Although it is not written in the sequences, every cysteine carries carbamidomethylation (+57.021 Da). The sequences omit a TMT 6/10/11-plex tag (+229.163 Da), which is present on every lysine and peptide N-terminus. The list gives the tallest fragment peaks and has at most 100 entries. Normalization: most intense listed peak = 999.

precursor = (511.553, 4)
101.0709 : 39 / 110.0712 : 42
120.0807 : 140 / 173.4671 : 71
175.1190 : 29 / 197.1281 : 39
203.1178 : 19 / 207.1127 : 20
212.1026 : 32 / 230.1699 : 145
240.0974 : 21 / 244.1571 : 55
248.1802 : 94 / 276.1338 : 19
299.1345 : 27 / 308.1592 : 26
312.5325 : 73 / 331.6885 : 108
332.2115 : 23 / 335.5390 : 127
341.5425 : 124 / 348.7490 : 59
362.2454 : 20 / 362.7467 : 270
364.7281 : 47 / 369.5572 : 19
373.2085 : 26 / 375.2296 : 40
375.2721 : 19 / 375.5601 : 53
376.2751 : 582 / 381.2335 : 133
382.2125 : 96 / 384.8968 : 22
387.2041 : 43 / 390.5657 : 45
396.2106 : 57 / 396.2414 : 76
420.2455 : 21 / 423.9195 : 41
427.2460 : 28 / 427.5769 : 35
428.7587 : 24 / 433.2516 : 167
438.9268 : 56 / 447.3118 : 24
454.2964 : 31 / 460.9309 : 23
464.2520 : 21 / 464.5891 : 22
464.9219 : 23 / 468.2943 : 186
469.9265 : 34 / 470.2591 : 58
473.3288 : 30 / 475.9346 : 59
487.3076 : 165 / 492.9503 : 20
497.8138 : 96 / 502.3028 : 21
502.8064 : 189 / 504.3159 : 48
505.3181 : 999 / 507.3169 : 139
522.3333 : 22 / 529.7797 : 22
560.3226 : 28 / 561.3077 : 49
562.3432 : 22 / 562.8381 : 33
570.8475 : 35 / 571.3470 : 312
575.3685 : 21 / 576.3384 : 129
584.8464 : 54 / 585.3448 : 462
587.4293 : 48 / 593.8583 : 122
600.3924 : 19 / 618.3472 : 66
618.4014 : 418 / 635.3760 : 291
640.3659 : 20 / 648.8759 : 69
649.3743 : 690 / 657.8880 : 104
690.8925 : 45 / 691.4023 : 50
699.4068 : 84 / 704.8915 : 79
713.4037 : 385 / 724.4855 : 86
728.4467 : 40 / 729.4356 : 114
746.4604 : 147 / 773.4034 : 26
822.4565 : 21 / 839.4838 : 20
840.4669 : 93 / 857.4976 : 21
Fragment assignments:
101.0709,Q immonium
110.0712,H immonium
120.0807,F immonium
212.1026,internal PN
230.1699,intact tag
244.1571,y2-H2O++
276.1338,internal FQ
299.1345,internal PNS
312.5325,b4+++
341.5425,b5+++
362.7467,b2++
364.7281,y4-H2O++
376.2751,y1+
390.5657,b6+++
428.7587,y5-H2O++
433.2516,b7+++
468.2943,b4++
475.9346,b8+++
487.3076,y2-H2O+
502.8064,b5-H2O++
505.3181,y2+
576.3384,b6-H2O++
585.3448,b6++
587.4293,b1+
600.3924,y3-H2O+
618.4014,y3+
640.3659,b7-H2O++
649.3743,b7++
704.8915,b8-NH3++
713.4037,b8++
724.4855,b2+
728.4467,y4-H2O+
729.4356,y4-NH3+
746.4604,y4+
857.4976,y5-NH3+
Candidate peptides:
* KHPNSFQQLEK: 99%
Mods: only the fixed ones | Elemental formula: C84[13C]12H154N21[15N]3O24 | Share of listed intensity explained: 63% | Source protein: Negative regulator of the PHO system (CTHT_0026030, G0S6A2) | Location: 5-15 | Organism: Chaetomium thermophilum | Observed mass: 2042.183 Da

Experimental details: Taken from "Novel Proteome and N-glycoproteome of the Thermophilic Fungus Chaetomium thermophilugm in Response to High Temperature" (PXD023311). Organism(s): Thermochaetoides thermophila. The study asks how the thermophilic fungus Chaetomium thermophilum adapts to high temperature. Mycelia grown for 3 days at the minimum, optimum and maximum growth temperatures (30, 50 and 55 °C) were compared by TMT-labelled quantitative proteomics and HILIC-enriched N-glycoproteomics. Recorded for this sample: strain: CGMCC 3.17990; material: mycelium; medium: CCM medium; time: 3 days growth; temperature: 30, 50 and 55 °C mixed in one TMT set; fraction: 15. The protease here was trypsin. Fragmentation: HCD; instrument: Q Exactive Plus.